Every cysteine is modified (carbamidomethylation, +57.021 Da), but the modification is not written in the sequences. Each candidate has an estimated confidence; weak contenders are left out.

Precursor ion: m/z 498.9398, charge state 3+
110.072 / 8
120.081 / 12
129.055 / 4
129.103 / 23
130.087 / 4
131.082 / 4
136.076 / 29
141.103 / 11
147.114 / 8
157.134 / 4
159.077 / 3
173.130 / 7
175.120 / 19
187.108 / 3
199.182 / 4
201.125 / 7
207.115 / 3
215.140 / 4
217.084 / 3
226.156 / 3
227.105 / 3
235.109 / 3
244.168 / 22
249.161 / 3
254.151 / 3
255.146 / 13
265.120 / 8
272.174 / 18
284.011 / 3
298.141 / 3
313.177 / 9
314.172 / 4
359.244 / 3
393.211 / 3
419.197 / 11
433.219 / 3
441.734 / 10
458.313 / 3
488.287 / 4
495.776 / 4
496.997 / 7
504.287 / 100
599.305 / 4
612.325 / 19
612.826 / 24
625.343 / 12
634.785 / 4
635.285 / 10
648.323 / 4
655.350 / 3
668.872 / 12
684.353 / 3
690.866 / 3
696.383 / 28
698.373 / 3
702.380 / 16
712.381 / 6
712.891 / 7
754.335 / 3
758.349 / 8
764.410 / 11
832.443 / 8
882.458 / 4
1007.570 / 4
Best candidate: ASITDPGRLPENPK - 90%
Modifications: none | Molecular formula: C64H107N19O22 | Calculated monoisotopic mass: 1493.7838 Da | Mass error: +9.2 ppm | Matched intensity: 40% | Bond coverage: 6 of 13 | Protein: Palmitoyltransferase ZDHHC21 (ZDHHC21, Q8IVQ6) | Protein positions: 67-80 | Taxon: Homo sapiens | Observed mass: 1493.798 Da | Order not shown by the fragments: T4-D5, P6-N12
Peak annotations:
y1: 147.114
y2: 244.168
y9: 1007.570
y9^2: 504.287
y11^2: 612.325
y12^2: 668.872
y13^2: 712.381
b2: 159.077
y1-H2O: 129.103
y1-NH3: 130.087
y2-H2O: 226.156
b3-H2O: 254.151
b10-H2O^2: 495.776
a2: 131.082
y11^2 iso1: 612.826

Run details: Sample source (organism): Homo sapiens. Digestion was done with trypsin. Ion dissociation was performed by HCD.